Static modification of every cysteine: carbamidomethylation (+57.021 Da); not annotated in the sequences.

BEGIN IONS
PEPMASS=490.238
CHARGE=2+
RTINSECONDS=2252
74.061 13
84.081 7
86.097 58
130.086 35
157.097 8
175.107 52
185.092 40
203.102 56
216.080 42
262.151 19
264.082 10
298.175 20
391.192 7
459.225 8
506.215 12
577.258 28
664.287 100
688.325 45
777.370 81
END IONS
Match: TTLSADESR [near certain]
Chemical formula: C38H66N12O18
Intensity explained: 76%
Bonds covered: 6 of 8
Observed mass: 978.461 Da
Fragment matches: 74.061 a1, 86.097 imm L/I, 175.107 a2, 185.092 b2-18, 203.102 b2, 262.151 y2, 298.175 b3-18, 391.192 y3, 506.215 y4, 577.258 y5, 664.287 y6, 777.370 y7

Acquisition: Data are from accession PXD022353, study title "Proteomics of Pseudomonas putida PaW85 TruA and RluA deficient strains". Species sampled: Pseudomonas putida KT2440. Digestion enzyme: trypsin. Spectrometer: LTQ Orbitrap XL.